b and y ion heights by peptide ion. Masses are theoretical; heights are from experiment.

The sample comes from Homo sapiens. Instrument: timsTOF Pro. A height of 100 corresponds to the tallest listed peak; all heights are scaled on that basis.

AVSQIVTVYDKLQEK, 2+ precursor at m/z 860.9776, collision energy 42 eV
(258.145, 55) (b3) / (276.155, 18) (y2) / (386.203, 51) (b4) / (404.214, 38) (y3) /
(499.287, 64) (b5) / (517.298, 52) (y4) / (598.356, 33) (b6) / (645.393, 100) (y5) /
(699.404, 25) (b7) / (760.420, 21) (y6) / (798.472, 20) (b8) / (923.483, 41) (y7) /
(1022.552, 8) (y8) / (1076.562, 16) (b10) / (1123.599, 36) (y9) / (1222.668, 44) (y10) /
(1317.741, 26) (b12) / (1335.752, 19) (y11) / (1445.800, 4) (b13) / (1550.842, 14) (y13) /
(1574.842, 28) (b14)

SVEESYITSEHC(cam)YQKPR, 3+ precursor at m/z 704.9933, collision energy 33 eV
(272.172, 19) (y2) / (316.150, 9) (b3) / (400.267, 13) (y3) / (445.193, 14) (b4) /
(494.743, 11) (y7 2+) / (528.325, 23) (y4) / (559.264, 100) (y8 2+) / (602.780, 18) (y9 2+) /
(653.304, 32) (y10 2+) / (691.389, 12) (y5) / (709.846, 29) (y11 2+) / (791.378, 13) (y12 2+) /
(808.372, 22) (b7) / (834.894, 17) (y13 2+) / (851.419, 14) (y6) / (899.415, 21) (y14 2+) /
(963.936, 21) (y15 2+) / (988.478, 5) (y7) / (1013.470, 25) (y16 2+) / (1117.521, 16) (y8) /
(1204.553, 3) (y9) / (1305.600, 19) (y10) / (1418.685, 6) (y11)

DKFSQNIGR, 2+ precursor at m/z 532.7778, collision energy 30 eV
(232.140, 15) (y2) / (244.129, 22) (b2) / (345.224, 27) (y3) / (391.198, 11) (b3) /
(459.267, 37) (y4) / (478.230, 13) (b4) / (587.326, 48) (y5) / (674.358, 95) (y6) /
(821.426, 100) (y7)

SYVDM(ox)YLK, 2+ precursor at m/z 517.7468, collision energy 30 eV
(251.103, 20) (b2) / (260.197, 73) (y2) / (423.260, 31) (y3) / (465.198, 66) (b4) /
(570.296, 56) (y4) / (685.323, 91) (y5) / (784.391, 100) (y6) / (947.454, 28) (y7)

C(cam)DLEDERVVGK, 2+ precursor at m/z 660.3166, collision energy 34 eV
(276.065, 80) (b2) / (389.149, 19) (b3) / (402.271, 67) (y4) / (518.192, 45) (b4) /
(558.372, 36) (y5) / (633.218, 49) (b5) / (687.415, 41) (y6) / (802.442, 100) (y7) /
(918.362, 16) (b7) / (931.484, 61) (y8) / (1044.568, 36) (y9) / (1116.499, 63) (b9) /
(1159.595, 33) (y10) / (1173.521, 47) (b10)

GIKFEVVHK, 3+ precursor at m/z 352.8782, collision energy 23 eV
(284.172, 97) (y2) / (299.208, 100) (b3) / (383.240, 95) (y3) / (482.309, 71) (y4) /
(575.319, 41) (b5)

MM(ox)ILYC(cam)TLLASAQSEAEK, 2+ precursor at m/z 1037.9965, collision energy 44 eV
(276.155, 15) (y2) / (279.083, 97) (b2) / (347.193, 48) (y3) / (392.167, 100) (b3) /
(476.235, 43) (y4) / (505.251, 74) (b4) / (563.267, 5) (y5) / (668.315, 29) (b5) /
(691.326, 57) (y6) / (762.363, 31) (y7) / (828.345, 11) (b6) / (849.395, 38) (y8) /
(920.432, 21) (y9) / (929.393, 12) (b7) / (1033.516, 28) (y10) / (1042.477, 37) (b8) /
(1146.600, 28) (y11) / (1155.561, 41) (b9) / (1226.598, 35) (b10) / (1247.648, 13) (y12) /
(1407.678, 12) (y13) / (1570.742, 5) (y14) / (1683.826, 12) (y15)